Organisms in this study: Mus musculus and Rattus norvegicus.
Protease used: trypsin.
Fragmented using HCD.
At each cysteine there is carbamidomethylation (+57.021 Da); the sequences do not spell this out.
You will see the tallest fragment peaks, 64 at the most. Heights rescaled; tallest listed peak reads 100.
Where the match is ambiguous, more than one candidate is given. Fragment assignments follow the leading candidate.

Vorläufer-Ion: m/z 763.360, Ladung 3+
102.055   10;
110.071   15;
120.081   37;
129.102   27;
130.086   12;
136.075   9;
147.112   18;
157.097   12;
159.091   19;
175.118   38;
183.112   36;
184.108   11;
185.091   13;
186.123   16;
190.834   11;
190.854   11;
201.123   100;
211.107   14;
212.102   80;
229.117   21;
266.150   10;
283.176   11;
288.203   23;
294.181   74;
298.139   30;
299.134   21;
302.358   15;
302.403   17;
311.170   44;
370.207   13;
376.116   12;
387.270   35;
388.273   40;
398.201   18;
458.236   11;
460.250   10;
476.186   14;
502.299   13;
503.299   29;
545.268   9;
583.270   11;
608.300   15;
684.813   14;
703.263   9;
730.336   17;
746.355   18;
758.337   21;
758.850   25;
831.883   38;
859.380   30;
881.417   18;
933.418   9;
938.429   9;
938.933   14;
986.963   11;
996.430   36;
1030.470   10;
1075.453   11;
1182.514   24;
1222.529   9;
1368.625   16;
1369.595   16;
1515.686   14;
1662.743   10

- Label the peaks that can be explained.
  147.112 y1 +K | 294.181 y2 +F | 583.270 y5 +SSD | 730.336 y6 +F | 859.380 y7 +E | 996.430 y8 +H | 1182.514 y9 +W | 1368.625 y11 +SV | 684.813 y11(2+) | 1515.686 y12 +F | 758.337 y12(2+) | 1662.743 y13 +F | 831.883 y13(2+) | 881.417 y14(2+) +V | 938.429 y15(2+) +N | 986.963 y16(2+) +P | 1030.470 y17(2+) +S | 229.117 b2 +EV | 129.102 y1-H2O | 130.086 y1-NH3 | 211.107 b2-H2O | 298.139 b3-H2O | 608.300 b6-H2O | 102.055 a1 | 201.123 a2 | 157.097 internal SP-CO | 184.108 internal PN-CO | 185.091 internal SP | 212.102 internal PN | 299.134 internal SPN | 311.170 internal PNV | 398.201 internal VSPN | 458.236 internal PNVF | 110.071 imm. H | 120.081 imm. F | 159.091 imm. W | 758.850 y12(2+) isotope | 938.933 y15(2+) isotope

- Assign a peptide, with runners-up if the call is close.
  EVSPNVFFSVWHEFSSDFK, probability 0.99

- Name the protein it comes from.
  Formin-2 (Fmn2, Q9JL04, Mus musculus), residues 1511 to 1529 (other genes whose proteins hold it: 1).